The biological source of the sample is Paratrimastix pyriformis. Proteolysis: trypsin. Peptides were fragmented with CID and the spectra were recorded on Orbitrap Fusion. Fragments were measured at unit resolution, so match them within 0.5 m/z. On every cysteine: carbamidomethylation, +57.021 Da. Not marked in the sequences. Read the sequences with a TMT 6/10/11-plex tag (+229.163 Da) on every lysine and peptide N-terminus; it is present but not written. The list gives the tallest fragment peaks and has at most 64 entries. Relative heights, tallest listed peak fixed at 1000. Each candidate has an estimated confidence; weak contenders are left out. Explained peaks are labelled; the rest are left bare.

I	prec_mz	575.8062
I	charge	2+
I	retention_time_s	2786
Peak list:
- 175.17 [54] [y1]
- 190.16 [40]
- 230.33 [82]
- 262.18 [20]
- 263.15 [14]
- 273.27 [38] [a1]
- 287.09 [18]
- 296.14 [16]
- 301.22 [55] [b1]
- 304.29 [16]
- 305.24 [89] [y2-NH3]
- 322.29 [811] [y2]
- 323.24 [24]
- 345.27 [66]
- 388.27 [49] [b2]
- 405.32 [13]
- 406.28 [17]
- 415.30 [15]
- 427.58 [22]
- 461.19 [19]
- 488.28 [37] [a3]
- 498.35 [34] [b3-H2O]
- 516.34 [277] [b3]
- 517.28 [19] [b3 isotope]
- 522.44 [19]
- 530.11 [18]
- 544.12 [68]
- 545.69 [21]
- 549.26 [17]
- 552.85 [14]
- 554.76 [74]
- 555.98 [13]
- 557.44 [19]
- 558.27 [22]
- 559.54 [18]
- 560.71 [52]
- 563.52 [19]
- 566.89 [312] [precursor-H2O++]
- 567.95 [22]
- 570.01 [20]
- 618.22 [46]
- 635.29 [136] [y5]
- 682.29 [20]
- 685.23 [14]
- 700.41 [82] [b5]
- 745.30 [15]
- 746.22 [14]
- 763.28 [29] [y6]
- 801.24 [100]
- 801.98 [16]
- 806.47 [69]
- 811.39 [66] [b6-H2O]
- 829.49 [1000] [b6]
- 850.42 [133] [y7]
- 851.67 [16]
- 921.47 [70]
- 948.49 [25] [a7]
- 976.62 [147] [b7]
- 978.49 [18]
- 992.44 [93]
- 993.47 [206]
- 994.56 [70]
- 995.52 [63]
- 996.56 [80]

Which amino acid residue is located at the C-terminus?
It is arginine (R).

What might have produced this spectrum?
1) ASQPSEFR 99%

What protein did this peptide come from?
Parkin coregulated protein (PAPYR_5638, A0ABQ8UMG7), residues 46 to 53.

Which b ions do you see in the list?
b1, b2, b3, b5, b6 and b7.

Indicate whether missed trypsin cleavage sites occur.
Zero.